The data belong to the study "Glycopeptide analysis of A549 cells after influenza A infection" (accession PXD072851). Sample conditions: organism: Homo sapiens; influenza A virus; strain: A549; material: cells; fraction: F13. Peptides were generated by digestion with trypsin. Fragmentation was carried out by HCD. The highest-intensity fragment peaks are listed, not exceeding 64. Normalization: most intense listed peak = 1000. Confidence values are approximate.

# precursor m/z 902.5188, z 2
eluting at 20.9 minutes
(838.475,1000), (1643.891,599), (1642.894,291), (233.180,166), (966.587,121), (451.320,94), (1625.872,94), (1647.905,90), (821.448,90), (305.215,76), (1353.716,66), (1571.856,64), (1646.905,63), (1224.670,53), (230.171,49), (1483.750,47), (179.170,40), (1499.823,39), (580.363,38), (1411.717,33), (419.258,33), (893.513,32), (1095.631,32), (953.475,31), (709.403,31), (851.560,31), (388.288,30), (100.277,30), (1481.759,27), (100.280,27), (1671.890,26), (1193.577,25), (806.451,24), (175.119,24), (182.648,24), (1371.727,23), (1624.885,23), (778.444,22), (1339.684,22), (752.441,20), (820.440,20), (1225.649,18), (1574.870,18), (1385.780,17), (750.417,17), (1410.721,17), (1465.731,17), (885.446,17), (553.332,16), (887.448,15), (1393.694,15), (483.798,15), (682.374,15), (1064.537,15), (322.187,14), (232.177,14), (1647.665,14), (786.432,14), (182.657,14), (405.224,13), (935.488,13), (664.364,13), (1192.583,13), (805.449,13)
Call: [TMTpro]-NK[TMTpro]DEEEK[TMTpro] 90%
Monoisotopic mass: 1803.0196 Da
Precursor error: +1.9 ppm
Bonds covered: 6 of 6
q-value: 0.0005
Protein: Reticulon-4 (RTN4, Q9NQC3)
Protein's organism: Homo sapiens
Neutral mass: 1803.023 Da
Order not shown by the fragments: none
Peak annotations: 305.215 [intact tag], 419.258 [b_1], 451.320 [y_1], 580.363 [y_2], 709.403 [y_3], 820.440 [y_4-H2O], 851.560 [b_2], 893.513 [prec-H2O^2], 953.475 [y_5], 966.587 [b_3], 1095.631 [b_4], 1224.670 [b_5], 1353.716 [b_6], 1385.780 [y_6]